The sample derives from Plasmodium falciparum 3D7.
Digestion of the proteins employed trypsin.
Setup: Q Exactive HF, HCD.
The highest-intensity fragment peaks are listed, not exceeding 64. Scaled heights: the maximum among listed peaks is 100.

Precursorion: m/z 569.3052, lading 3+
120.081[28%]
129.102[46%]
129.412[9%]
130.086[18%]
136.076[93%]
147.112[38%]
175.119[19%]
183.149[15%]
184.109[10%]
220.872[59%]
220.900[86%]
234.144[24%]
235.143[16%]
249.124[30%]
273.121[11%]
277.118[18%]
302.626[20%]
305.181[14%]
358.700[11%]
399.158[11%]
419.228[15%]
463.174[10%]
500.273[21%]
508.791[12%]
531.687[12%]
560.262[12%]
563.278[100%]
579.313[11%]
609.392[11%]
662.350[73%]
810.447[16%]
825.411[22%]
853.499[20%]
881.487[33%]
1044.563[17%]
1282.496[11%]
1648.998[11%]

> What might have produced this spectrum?
NKRPLSNAYVGSNASK (almost certain, 99%)

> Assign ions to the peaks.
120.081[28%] unknown
129.102[46%] y1-H2O+
129.412[9%] unknown
130.086[18%] y1-NH3+
136.076[93%] immonium Y
147.112[38%] y1+
175.119[19%] unknown
183.149[15%] unknown
184.109[10%] unknown
220.872[59%] unknown
220.900[86%] unknown
234.144[24%] y2+
235.143[16%] unknown
249.124[30%] unknown
273.121[11%] int. SNA
277.118[18%] unknown
302.626[20%] unknown
305.181[14%] y3+
358.700[11%] unknown
399.158[11%] unknown
419.228[15%] y4+
463.174[10%] unknown
500.273[21%] unknown
508.791[12%] unknown
531.687[12%] unknown
560.262[12%] unknown
563.278[100%] y6+
579.313[11%] unknown
609.392[11%] b5+
662.350[73%] y7+
810.447[16%] b7+
825.411[22%] y8+
853.499[20%] a8+
881.487[33%] b8+
1044.563[17%] b9+
1282.496[11%] unknown
1648.998[11%] unknown

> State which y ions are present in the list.
y1, y2, y3, y4, y6, y7 and y8.